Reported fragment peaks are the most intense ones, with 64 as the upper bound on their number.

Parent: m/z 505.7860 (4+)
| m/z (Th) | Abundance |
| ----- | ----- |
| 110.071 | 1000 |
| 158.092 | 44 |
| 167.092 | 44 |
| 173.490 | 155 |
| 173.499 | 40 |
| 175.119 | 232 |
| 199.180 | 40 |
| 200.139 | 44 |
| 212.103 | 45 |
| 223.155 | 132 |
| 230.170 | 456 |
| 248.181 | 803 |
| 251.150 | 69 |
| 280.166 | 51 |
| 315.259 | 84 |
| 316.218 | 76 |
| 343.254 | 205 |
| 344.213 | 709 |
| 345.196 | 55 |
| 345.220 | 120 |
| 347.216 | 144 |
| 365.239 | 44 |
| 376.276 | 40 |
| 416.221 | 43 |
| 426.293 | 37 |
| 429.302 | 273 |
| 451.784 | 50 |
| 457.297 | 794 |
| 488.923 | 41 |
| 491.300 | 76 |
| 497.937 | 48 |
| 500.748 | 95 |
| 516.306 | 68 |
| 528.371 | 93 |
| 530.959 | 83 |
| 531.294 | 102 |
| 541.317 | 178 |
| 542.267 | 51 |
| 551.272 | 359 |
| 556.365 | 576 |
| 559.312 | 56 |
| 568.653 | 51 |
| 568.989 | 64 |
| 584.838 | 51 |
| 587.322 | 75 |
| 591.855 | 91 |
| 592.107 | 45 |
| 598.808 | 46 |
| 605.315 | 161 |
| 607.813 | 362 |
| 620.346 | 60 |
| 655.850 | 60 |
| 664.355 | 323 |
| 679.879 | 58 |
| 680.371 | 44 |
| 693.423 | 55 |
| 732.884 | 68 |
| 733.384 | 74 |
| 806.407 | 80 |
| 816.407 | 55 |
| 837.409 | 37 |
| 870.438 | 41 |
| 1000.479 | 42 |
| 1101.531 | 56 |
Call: [TMT6plex]-NLVHIITH[Carbamidomethyl]GEEK[TMT6plex]D, medium, 75%
Precursor neutral mass: 2019.115 Da
Identified fragments: Imm-H 110.071 | HI-28 internal 223.155 | intact tag 230.170 | HI internal 251.150 | a1 316.218 | b1 344.213 | b4^2 347.216 | a2 429.302 | b6-17^2 451.784 | b2 457.297 | y10^3 488.923 | y2 491.300 | y6^2 500.748 | a3 528.371 | y7-18^2 542.267 | y7^2 551.272 | b3 556.365 | y8-18^2 598.808 | y8^2 607.813 | y3 620.346 | y9^2 664.355 | b4 693.423 | y10^2 732.884 | y10^2 13C 733.384 | y5 806.407 | y6 1000.479 | y7 1101.531

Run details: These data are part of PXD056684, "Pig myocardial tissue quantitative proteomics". Biological source: Sus scrofa domesticus. The sample: strain: Large White; material: myocardial tissue. enzyme=trypsin. The spectra come from Orbitrap Fusion, and fragmentation was by HCD.